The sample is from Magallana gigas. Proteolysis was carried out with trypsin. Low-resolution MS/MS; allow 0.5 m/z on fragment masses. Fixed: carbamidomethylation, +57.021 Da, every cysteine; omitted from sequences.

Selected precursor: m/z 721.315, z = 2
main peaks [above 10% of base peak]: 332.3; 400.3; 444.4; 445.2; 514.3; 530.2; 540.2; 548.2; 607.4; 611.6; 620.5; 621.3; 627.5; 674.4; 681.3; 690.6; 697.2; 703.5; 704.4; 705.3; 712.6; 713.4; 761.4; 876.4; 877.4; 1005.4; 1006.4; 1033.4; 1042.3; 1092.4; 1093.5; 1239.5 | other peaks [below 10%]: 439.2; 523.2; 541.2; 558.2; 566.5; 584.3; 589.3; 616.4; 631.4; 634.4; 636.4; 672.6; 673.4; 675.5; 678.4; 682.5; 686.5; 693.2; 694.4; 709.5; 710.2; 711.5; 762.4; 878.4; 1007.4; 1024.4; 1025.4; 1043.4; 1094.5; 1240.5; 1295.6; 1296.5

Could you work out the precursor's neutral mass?
First m/z − 1.00728, then × 2: 1440.615 Da.

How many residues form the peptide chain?
13 residues in total.

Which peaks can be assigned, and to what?
y4+ = 400.3, y5+ +N = 514.3, y6+ +C = 674.4, y7+ +S = 761.4, y8+ +D = 876.4, y9+ +E = 1005.4, y10+ +S = 1092.4, y11+ +F = 1239.5, y11++ = 620.5, b6+ = 681.3, b9+ +SCN = 1042.3, b12+ +PGV = 1295.6, b3-H2O+ = 332.3, b5-H2O+ = 548.2, b9-H2O+ = 1024.4, p-H2O++ = 712.6, y6+ iso1 = 675.5, b6+ iso1 = 682.5, y7+ iso1 = 762.4, y8+ iso1 = 877.4, y9+ iso1 = 1006.4, b9+ iso1 = 1043.4, y10+ iso1 = 1093.5, y11+ iso1 = 1240.5, b12+ iso1 = 1296.5

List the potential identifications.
{"TTFSEDSCNPGVK": "very high"}

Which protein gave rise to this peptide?
Uncharacterized protein (A0A8W8MZH5), residues 227 to 239; it is shared, with other genes numbering 1.